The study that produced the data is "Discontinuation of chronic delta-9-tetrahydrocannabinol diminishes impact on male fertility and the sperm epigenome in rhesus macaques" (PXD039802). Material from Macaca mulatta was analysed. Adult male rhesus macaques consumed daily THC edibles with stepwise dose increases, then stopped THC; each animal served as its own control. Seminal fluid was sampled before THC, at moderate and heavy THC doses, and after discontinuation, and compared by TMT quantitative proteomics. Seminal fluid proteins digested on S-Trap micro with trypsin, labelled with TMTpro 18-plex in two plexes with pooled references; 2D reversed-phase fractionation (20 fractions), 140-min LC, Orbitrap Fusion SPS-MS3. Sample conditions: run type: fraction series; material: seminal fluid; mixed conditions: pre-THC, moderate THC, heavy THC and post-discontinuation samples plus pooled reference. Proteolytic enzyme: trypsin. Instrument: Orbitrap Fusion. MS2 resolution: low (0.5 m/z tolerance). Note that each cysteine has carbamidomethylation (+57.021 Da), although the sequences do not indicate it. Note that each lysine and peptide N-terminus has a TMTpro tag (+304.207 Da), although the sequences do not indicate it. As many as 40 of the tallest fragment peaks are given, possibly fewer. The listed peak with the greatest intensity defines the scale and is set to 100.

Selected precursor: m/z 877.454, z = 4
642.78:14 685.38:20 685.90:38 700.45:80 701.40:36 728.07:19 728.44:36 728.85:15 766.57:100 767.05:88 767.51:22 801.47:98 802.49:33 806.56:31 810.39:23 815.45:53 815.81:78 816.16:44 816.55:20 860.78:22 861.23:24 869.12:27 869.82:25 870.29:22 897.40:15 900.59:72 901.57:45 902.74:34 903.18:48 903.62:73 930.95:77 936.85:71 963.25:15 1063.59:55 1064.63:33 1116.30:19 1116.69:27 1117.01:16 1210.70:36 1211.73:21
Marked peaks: y6 (700.45); y7 (801.47); y8 (900.59); y9 (1063.59); y10 (1210.70); b16+++ (869.82); b17+++ (903.18); b18+++ (936.85); b11++ or y22+++ (963.25); y6 M+1 (701.40); y7 M+1 (802.49); y8 M+1 (901.57); y9 M+1 (1064.63); y10 M+1 (1211.73)
Suggested sequence: WETSFNHKGTQEQDFYVTPETVVR (confidence 90%)
Elemental formula: C146[13C]14H238N36[15N]4O48 | Intensity explained: 41% | Cleavages seen: 5 of 23 | Observed mass: 3505.787 Da | Residues whose order the peaks leave open: W1-D14, P19-R24